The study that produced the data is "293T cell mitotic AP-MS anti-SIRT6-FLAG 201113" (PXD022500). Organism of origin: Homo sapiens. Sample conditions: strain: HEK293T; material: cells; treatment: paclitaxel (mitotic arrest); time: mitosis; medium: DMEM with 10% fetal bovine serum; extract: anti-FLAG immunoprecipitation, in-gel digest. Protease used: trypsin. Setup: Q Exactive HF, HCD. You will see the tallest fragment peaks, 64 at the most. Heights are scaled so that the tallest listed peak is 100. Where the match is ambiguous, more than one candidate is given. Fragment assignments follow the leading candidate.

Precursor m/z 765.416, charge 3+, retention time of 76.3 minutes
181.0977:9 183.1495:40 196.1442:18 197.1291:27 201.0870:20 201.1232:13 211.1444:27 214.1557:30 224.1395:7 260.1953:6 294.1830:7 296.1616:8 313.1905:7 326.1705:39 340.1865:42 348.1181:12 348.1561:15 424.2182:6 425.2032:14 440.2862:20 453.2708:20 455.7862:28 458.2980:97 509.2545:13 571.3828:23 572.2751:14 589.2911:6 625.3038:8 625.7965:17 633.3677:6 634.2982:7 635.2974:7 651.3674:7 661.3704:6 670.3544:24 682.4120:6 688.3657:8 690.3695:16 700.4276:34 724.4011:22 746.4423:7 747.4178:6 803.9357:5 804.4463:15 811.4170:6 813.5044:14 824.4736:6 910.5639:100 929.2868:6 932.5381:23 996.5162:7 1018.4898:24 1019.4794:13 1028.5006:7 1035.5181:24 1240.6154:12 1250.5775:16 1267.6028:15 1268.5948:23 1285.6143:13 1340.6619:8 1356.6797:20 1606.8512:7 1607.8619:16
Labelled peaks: y2 +IK at 260.1953 | y4 +PT at 458.2980 | y5 +I at 571.3828 | y6 +E at 700.4276 | y7 +I at 813.5044 | y8 +P at 910.5639 | y8^2 at 455.7862 | y14 at 1606.8512 | y14^2 at 803.9357 | b3 +QLA at 313.1905 | b5 +EF at 589.2911 | b6 +V at 688.3657 | b9 +PLD[Cation:Na] at 1035.5181 | b11 +YS at 1285.6143 | y4-H2O at 440.2862 | y6-H2O at 682.4120 | y12-NH3^2 at 690.3695 | b2-H2O at 224.1395 | b3-NH3 at 296.1616 | b4-H2O at 424.2182 | b4-NH3 at 425.2032 | b5-NH3 at 572.2751 | b6-H2O at 670.3544 | b9-NH3 at 1018.4898 | b11-H2O at 1267.6028 | b11-NH3 at 1268.5948 | a2 at 214.1557 | int PL-CO at 183.1495 | int VP at 197.1291 | int AE at 201.0870 | int PL at 211.1444 | int PIE at 340.1865 | int AEF at 348.1561 | int PIEI at 453.2708
Putative peptide: QLAEFVPLDYSVPIEIPTIK with a sodium ion in place of a proton (+21.982 Da) (unlocalised)
Match confidence: 90%
Protein match: Large ribosomal subunit protein mL65 (MRPS30, Q9NP92); Protein positions: 246-265; Species: Homo sapiens